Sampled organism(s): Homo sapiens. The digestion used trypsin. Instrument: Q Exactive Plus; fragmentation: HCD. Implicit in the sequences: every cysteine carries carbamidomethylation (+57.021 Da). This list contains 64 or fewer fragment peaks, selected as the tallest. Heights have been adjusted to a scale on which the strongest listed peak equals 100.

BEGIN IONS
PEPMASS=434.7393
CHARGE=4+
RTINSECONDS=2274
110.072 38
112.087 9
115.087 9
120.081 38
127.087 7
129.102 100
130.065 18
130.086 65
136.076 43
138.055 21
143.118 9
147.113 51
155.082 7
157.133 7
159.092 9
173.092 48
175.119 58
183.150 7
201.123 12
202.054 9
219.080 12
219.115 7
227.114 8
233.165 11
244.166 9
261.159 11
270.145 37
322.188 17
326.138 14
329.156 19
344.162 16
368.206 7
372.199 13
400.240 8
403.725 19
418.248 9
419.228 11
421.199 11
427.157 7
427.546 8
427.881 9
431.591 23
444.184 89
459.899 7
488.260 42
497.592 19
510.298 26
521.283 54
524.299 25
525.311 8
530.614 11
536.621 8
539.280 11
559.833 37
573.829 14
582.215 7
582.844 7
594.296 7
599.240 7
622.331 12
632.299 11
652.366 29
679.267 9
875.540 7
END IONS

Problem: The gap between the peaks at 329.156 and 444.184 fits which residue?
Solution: Delta = 115.028; match: aspartate (D) (residue mass 115.027).

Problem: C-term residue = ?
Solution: It is lysine (K).

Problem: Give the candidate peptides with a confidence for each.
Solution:
#1 RGDDSRPGPWRPLVK	0.99

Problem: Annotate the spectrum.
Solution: 147.113 -> y1; 525.311 -> y9^2; 431.591 -> y11^3; 329.156 -> b3; 444.184 -> b4; 344.162 -> b6^2; 421.199 -> b8^2; 427.546 -> b11^3; 459.899 -> b12^3; 497.592 -> b13^3; 530.614 -> b14^3; 129.102 -> y1-H2O; 130.086 -> y1-NH3; 427.157 -> b4-NH3; 632.299 -> b11-NH3^2; 112.087 -> R-NH3 immonium; 159.092 -> W immonium; 427.881 -> b11^3 13C

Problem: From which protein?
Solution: Eukaryotic translation initiation factor 3 subunit A (EIF3A, Q14152), residues 1160 to 1174.

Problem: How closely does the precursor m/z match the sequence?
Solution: The calculated value is m/z 434.7392, and the resulting error is +0.2 ppm.

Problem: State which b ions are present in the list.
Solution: b3, b4, b6, b8, b11, b12, b13 and b14.

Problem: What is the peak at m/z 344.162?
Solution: Peak m/z 344.162 -> b6^2: the first 6 residues (RGDDSR), charge 2+.